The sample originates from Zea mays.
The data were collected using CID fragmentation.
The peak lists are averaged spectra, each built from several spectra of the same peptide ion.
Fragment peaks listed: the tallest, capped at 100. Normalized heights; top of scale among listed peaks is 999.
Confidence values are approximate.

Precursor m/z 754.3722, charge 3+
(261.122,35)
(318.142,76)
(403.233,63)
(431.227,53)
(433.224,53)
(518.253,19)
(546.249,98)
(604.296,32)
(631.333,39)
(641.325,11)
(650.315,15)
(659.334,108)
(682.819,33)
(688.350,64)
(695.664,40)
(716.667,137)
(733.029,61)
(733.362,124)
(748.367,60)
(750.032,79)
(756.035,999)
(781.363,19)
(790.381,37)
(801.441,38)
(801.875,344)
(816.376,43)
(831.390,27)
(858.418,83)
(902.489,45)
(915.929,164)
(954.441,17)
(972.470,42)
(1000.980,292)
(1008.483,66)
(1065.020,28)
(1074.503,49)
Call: IM[+15.9949]GLDLPSGGHLTHGYYTAGGK, 90%
Modifications: oxidation on M2; Share of listed intensity explained: 55%; Order taken from the database: P7-L12, T13-H14, G15-A19, G20-K22
Annotation:
| m/z | ion |
|---|---|
| 261.122 | b_2 |
| 318.142 | b_3 |
| 403.233 | a_4 |
| 431.227 | b_4 |
| 518.253 | a_5 |
| 546.249 | b_5 |
| 604.296 | b_12^2 |
| 631.333 | a_6 |
| 641.325 | b_6-H2O |
| 659.334 | b_6 |
| 716.667 | y_21^3 |
| 733.029 | parent-CH4SO^3 |
| 733.362 | parent-CH4SO^3+i |
| 748.367 | parent-H2O^3 |
| 801.875 | y_16^2 |
| 816.376 | y_8 |
| 858.418 | y_17^2 |
| 915.929 | y_18^2 |
| 972.470 | y_19^2 |
| 1000.980 | b_19^2 |
| 1074.503 | y_21^2 |